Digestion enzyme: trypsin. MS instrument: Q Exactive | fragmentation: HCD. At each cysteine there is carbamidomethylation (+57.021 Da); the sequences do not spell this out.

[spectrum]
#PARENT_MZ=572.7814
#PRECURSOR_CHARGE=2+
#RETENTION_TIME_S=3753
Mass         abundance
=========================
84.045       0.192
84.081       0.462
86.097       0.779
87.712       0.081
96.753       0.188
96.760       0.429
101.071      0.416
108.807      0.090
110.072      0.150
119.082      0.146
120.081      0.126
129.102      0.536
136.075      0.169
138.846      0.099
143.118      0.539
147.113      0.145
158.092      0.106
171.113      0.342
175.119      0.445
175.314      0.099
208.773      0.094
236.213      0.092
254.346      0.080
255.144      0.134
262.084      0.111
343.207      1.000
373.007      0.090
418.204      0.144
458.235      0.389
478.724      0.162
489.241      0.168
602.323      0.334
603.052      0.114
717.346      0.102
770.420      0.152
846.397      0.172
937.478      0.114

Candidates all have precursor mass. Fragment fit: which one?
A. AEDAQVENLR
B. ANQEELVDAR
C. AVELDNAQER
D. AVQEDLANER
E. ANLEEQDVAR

Which one? D, AVQEDLANER. Matching the b and y ions to the spectrum gives 1 for A, 1 for B, 2 for C, 7 for D and 3 for E.

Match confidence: 99%
Peak annotations: 175.119 y(1), 418.204 y(3), 489.241 y(4), 602.323 y(5), 717.346 y(6), 846.397 y(7), 171.113 b(2), 158.092 y(1)-NH3, 478.724 y(8)-H2O++, 143.118 a(2), 84.045 immonium E-H2O, 86.097 immonium L/I, 101.071 immonium Q